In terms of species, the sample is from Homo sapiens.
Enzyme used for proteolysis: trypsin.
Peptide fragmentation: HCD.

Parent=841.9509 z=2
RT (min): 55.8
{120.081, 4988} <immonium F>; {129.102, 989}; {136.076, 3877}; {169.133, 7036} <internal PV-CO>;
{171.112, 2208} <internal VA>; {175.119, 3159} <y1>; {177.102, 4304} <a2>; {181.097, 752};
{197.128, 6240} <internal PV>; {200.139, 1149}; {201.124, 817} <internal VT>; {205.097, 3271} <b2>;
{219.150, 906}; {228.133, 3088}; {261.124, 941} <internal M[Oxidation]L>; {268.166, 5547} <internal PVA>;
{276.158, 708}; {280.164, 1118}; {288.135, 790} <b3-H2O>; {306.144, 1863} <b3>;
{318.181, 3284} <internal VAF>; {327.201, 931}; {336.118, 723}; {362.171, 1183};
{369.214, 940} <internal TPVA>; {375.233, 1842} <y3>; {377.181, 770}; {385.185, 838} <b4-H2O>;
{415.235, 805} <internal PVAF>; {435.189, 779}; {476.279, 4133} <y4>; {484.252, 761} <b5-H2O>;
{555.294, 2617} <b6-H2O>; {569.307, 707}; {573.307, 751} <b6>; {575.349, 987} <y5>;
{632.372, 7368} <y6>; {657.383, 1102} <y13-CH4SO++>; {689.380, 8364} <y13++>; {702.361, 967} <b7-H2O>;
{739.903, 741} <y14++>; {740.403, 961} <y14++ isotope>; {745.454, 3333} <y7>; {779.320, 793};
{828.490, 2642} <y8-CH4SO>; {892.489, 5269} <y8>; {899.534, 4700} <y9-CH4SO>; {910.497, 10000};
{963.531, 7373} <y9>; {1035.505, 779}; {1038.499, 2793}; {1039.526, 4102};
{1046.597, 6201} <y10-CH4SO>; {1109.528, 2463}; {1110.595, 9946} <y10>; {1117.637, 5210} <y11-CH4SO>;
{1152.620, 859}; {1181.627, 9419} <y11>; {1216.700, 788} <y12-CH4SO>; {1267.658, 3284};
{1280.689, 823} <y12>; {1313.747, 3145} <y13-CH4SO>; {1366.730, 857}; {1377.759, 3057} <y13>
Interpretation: GFTPVAFAM[Oxidation]LGVTTVR [high]
Chemical formula: C77H123N19O21S
Theoretical neutral mass: 1681.8862 Da
Mass error: +0.6 ppm
Backbone bonds with an ion: 13 of 15
From protein: Rhomboid domain-containing protein 2 (RHBDD2, Q6NTF9)
Taxon: Homo sapiens
Observed mass: 1681.887 Da
Order not fixed by the main ion series: G1-F2, T14-V15